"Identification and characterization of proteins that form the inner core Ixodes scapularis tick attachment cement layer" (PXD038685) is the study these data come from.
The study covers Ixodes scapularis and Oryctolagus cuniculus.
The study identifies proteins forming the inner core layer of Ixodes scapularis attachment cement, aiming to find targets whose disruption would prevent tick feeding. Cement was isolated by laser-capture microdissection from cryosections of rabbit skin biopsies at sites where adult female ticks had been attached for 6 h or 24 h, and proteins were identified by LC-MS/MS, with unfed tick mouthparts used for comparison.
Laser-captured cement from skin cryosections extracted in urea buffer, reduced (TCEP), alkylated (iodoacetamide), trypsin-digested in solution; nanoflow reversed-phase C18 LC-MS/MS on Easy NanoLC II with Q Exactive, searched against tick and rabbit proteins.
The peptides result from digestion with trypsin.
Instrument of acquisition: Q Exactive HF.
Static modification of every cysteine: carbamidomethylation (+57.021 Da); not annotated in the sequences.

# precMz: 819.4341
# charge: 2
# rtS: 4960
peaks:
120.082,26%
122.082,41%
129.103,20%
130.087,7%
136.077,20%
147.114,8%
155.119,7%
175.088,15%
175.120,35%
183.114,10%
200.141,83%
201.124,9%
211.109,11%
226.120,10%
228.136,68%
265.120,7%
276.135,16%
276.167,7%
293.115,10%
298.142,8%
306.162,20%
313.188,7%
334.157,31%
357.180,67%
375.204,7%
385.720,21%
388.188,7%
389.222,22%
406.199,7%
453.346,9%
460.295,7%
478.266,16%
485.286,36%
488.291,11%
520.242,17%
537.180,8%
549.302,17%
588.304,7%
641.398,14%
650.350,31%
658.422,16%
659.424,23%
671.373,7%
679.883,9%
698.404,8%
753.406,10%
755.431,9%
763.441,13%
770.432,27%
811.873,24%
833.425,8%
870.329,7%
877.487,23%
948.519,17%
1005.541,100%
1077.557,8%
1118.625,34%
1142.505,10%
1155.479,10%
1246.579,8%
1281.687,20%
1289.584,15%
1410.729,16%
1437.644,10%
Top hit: NIEYLGANLTATTTR
Posterior probability: 99%
Competing matches: nothing close
Modified residues: none
Precursor error: +7.1 ppm
Matched intensity: 52%
Bonds covered: 12 of 14
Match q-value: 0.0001
Protein: Putative cytochrome b-c1 complex subunit 2 mitochondrial-like protein (A0A4D5S0W0)
Protein positions: 104-118
Taxon: Ixodes scapularis
Measured neutral mass: 1636.854 Da
Peak assignments:
m/z 136.077: imm. Y
m/z 175.120: y1
m/z 200.141: a2
m/z 211.109: b2-NH3
m/z 228.136: b2
m/z 265.120: int(EY-CO)
m/z 276.167: y2
m/z 293.115: int(EY)
m/z 357.180: b3
m/z 388.188: int(IEY-H2O)
m/z 406.199: int(IEY)
m/z 478.266: y4
m/z 520.242: b4
m/z 549.302: y5
m/z 650.350: y6
m/z 753.406: y14-H2O^2
m/z 763.441: y7
m/z 877.487: y8
m/z 948.519: y9
m/z 1005.541: y10
m/z 1118.625: y11
m/z 1281.687: y12
m/z 1410.729: y13